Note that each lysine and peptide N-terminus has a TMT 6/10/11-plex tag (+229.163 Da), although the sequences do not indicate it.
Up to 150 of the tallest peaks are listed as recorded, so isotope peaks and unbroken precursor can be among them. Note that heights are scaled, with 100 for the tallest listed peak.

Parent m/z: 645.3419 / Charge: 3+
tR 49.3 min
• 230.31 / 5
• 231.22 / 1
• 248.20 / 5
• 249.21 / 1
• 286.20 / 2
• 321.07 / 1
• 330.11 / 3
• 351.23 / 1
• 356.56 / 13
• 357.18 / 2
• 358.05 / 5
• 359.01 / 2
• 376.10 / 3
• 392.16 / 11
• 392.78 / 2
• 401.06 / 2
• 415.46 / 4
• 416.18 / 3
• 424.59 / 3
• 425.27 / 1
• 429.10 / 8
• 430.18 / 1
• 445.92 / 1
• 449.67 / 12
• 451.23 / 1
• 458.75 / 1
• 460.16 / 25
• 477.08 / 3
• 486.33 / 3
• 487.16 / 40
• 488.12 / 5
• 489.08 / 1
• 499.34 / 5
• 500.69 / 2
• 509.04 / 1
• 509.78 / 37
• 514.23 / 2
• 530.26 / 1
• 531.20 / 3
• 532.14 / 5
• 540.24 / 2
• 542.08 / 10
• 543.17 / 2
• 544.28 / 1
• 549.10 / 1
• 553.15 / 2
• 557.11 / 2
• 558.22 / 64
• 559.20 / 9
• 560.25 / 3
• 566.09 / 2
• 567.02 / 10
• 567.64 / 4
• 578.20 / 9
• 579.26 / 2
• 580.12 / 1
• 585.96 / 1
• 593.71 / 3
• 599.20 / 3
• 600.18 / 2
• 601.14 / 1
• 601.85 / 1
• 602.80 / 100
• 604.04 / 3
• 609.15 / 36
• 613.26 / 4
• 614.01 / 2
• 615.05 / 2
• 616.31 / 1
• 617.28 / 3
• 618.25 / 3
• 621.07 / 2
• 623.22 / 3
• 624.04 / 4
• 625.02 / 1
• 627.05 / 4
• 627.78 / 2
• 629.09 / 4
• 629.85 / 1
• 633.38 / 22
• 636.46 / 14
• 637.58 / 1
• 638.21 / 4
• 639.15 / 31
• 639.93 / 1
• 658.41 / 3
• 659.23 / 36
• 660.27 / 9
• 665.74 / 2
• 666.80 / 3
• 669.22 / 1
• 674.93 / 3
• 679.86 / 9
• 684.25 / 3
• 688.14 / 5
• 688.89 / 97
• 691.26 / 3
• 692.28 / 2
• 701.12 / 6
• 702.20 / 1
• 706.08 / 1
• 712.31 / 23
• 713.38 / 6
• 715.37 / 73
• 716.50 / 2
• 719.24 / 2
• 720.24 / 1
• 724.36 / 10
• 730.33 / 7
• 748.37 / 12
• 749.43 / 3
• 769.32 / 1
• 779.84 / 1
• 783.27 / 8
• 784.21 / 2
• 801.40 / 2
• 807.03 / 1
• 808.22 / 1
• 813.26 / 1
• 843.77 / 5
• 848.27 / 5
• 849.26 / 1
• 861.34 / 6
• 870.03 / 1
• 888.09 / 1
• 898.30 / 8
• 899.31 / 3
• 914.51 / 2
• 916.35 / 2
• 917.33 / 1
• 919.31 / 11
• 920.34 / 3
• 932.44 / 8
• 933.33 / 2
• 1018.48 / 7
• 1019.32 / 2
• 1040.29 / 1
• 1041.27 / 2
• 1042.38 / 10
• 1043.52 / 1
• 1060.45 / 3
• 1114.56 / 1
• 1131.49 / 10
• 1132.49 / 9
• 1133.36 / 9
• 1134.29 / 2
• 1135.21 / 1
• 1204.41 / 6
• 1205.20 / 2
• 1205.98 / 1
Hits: {"GETTTEAVDAATAE[Dehydrated]K": "very likely, 90%"}
Modifications: dehydration on E14 | Molecular formula: C76[13C]8H138N18[15N]2O31 | Calculated mass: 1933.0046 Da | Share of listed intensity explained: 61% | Backbone bonds with an ion: 10 of 14 | From protein: Immunoglobulin G-binding protein G (spg, P06654) | Residues: 240-254 | Taxon: Streptococcus sp. | Neutral mass: 1933.004 Da | Order not shown by the fragments: G1-E2, T3-E6
Marked peaks: 602.80 is b10(2+); 688.89 is b12(2+); 715.37 is b13-H2O(2+); 558.22 is y3; 487.16 is y2; 509.78 is b8(2+); 659.23 is y4; 639.15 is prec-H2O(3+); 460.16 is b7(2+); 712.31 is y5-H2O; 449.67 is y7-H2O(2+); 919.31 is b7; 567.02 is b9(2+); 724.36 is b13(2+); 1133.36 is b9; 679.86 is b12-H2O(2+); 660.27 is y4 isotope; 559.20 is y3 isotope; 1018.48 is b8; 730.33 is y5; 1204.41 is b10; 488.12 is y2 isotope; 848.27 is b6; 638.21 is b11(2+); 416.18 is b2; 376.10 is y1; 920.34 is b7 isotope; 540.24 is y3-H2O; 1134.29 is b9 isotope; 1019.32 is b8 isotope; 916.35 is y7; 849.26 is b6 isotope; 917.33 is y7 isotope

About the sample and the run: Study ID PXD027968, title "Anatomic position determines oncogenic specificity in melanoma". The origin of the sample is Homo sapiens. Sample conditions: strain: WM3918; material: melanoma cells; genotype: CRKL overexpression; extract: anti-V5 immunoprecipitation; multiplexed groups: V5-tagged CRKL bait (6 replicates) and untagged CRKL control (5 replicates). The digest was prepared with trypsin. Instrument: Orbitrap Fusion Lumos (fragmentation by CID). Fragment tolerance: 0.5 m/z.